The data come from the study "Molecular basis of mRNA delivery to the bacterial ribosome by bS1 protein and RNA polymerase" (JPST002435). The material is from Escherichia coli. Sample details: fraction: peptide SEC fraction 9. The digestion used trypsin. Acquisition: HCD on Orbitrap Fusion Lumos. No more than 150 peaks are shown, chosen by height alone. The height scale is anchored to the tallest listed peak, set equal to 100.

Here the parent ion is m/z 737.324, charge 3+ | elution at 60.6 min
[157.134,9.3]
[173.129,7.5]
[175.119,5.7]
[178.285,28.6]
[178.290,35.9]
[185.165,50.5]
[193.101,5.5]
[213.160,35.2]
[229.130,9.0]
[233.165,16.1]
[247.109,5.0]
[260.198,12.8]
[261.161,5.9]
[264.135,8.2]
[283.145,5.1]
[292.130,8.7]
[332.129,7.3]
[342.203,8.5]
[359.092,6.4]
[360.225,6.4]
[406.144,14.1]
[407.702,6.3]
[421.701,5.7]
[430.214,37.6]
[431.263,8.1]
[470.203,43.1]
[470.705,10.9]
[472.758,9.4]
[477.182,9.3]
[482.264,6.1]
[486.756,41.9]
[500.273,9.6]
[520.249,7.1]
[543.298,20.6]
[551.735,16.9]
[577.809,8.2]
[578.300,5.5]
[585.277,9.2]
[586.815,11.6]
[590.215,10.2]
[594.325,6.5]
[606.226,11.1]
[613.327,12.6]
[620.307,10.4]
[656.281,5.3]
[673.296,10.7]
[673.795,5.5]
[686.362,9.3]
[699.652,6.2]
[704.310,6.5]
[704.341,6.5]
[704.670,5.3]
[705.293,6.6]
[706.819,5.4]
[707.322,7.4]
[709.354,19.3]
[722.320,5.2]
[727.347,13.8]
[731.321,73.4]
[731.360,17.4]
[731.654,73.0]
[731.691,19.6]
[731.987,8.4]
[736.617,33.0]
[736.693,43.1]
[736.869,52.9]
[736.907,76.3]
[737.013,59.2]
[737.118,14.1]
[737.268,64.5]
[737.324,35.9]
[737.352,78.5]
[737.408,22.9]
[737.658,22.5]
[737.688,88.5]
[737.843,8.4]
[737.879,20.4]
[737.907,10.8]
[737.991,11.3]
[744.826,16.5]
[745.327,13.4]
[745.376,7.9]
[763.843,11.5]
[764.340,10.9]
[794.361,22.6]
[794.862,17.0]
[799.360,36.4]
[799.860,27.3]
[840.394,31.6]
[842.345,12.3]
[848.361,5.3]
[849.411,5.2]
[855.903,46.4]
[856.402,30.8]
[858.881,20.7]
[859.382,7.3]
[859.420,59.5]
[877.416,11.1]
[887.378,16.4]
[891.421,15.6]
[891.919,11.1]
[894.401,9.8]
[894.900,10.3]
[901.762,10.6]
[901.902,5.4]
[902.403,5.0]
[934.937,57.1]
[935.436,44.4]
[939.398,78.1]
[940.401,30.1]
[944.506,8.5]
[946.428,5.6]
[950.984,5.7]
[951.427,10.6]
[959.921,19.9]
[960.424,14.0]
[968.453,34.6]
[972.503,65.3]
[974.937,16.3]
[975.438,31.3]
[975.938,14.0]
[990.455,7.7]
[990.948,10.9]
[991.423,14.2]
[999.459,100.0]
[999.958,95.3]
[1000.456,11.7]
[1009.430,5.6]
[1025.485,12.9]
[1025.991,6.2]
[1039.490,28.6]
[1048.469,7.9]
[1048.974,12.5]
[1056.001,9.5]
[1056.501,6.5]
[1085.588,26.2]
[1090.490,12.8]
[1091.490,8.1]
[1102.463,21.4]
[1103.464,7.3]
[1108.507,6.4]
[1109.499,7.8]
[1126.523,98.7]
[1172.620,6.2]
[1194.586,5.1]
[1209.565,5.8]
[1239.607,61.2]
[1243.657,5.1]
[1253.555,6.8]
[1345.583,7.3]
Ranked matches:
1. QYMAEVE(+14.02)SGVYPGEEHSFH (90%)
Modifications: methylation on E7 | Chemical formula: C98H136N24O33S | Calculated mass: 2208.9422 Da | Matched intensity: 24% | Bonds covered: 11 of 18 | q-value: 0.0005 | Protein's organism: Escherichia coli | Stretches of unproven order: Q1-Y2, S8-G9, G13-E14, E15-H19
Peak identities: 264.135 a2, 292.130 b2, 332.129 int(MAE), 406.144 b3-NH3, 470.203 y8++, 470.705 y8++ isotope, 477.182 b4-NH3, 551.735 y9++, 606.226 b5-NH3, 656.281 y5, 673.296 y12++, 673.795 y12++ isotope, 704.310 b6-H2O, 705.293 b6-NH3, 722.320 b6, 731.321 p-H2O+++, 731.654 p-H2O+++ isotope, 731.987 p-H2O+++ 2nd isotope, 737.324 p+++, 737.658 p+++ isotope, 744.826 y13++, 745.327 y13++ isotope, 794.361 y14++, 794.862 y14++ isotope, 842.345 y7, 858.881 y15++, 859.382 y15++ isotope, 894.401 y16++, 894.900 y16++ isotope, 939.398 y8, 940.401 y8 isotope, 959.921 y17++, 960.424 y17++ isotope, 991.423 b9-H2O, 1009.430 b9, 1090.490 b10-H2O, 1091.490 b10-H2O isotope, 1102.463 y9, 1103.464 y9 isotope, 1108.507 b10, 1253.555 b11-H2O, 1345.583 y12